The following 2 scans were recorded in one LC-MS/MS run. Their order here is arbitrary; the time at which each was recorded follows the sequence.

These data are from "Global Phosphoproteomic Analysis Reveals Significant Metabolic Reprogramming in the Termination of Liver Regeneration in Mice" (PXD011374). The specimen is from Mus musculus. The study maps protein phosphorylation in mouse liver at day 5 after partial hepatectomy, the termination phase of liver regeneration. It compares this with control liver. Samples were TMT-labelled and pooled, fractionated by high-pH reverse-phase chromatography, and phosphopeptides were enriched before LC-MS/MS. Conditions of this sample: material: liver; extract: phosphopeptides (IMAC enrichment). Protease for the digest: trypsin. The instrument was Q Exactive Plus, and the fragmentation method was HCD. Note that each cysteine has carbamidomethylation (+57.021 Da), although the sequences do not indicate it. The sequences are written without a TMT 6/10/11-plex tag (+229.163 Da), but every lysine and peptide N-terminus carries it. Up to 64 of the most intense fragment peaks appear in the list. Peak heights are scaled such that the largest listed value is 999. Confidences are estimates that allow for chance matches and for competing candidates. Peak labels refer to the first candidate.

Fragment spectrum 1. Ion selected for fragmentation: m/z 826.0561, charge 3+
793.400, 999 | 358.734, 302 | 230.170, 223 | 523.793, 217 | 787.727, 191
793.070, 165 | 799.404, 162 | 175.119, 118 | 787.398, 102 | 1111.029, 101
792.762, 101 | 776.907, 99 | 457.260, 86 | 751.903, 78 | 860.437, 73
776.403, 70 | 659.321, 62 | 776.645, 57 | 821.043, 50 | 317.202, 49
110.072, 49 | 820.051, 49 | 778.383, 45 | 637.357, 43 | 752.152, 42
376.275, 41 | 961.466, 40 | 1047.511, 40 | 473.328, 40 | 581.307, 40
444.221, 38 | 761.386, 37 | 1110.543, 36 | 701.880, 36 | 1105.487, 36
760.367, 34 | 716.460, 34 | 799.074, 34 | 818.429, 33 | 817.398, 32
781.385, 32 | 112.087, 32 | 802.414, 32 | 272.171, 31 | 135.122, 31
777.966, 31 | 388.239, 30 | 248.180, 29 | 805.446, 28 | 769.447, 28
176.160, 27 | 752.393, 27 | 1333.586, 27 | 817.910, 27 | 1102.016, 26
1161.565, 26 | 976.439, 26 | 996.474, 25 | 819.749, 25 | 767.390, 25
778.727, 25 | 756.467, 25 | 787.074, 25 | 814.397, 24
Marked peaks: 175.119 [y1 +R], 716.460 [y4 +SPK], 358.734 [y4^2], 523.793 [y7^2 +SQD], 637.357 [y9^2 +LN], 701.880 [y10^2 +E], 860.437 [y13^2 +TSE], 961.466 [y15^2 +SD], 317.202 [b1 +S], 388.239 [b2 +A], 457.260 [b3-H3PO4], 659.321 [b5-H3PO4], 760.367 [b6-H3PO4], 976.439 [b8-H3PO4], 1105.487 [b9-H3PO4], 793.400 [p-H3PO4^3], 820.051 [p-H2O^3], 112.087 [imm(R-NH3)], 230.170 [intact tag]
Peptide candidates: {"SAS[+79.9663]SDTSEELNSQDSPKR": "95%"}
RT: 32.8 min

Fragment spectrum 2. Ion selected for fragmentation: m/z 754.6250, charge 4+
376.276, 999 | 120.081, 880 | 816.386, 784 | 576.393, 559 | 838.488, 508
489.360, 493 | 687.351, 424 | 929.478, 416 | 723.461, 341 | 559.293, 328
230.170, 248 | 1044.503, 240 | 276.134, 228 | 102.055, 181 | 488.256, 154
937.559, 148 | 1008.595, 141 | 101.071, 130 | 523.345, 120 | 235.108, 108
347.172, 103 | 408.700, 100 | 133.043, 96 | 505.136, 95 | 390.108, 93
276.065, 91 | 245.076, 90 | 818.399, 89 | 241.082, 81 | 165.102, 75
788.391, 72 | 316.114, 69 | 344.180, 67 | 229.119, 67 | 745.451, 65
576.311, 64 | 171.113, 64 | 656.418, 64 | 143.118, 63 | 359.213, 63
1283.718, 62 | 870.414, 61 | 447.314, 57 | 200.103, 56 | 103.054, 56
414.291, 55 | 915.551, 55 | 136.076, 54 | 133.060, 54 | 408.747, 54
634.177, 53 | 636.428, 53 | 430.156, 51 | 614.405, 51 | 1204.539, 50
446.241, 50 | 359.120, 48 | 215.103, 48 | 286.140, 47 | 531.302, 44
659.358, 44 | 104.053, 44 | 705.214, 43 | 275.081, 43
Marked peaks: 376.276 [y1 +K], 489.360 [y2 +L], 576.393 [y3 +S], 723.461 [y4 +F], 838.488 [y5 +D], 937.559 [y6 +V], 1008.595 [y7 +A], 1283.718 [y9 +FQ], 359.213 [b1 +E], 488.256 [b2 +E], 559.293 [b3 +A], 687.351 [b4 +Q], 929.478 [b6 +EI], 1044.503 [b7 +D], 1204.539 [b8 +C], 531.302 [a3], 659.358 [a4], 143.118 [int(AV-CO)], 171.113 [int(AV)], 200.103 [int(AQ)], 215.103 [int(VD)], 229.119 [int(ID)], 235.108 [int(FS)], 245.076 [int(DE)], 275.081 [int(CN)], 276.065 [int(DC)], 276.134 [int(FQ)], 286.140 [int(AVD)], 316.114 [int(DEA)], 347.172 [int(FQA)], 359.120 [int(NDE)], 390.108 [int(DCN)], 430.156 [int(NDEA)], 446.241 [int(AVFQ)], 505.136 [int(DCND)], 101.071 [imm(Q)], 102.055 [imm(E)], 120.081 [imm(F)], 133.043 [imm(C(cam))], 230.170 [intact tag]
Peptide candidates: {"EEAQEIDCNDEAVFQAVDFSLK": "99%"}
RT: 56.2 min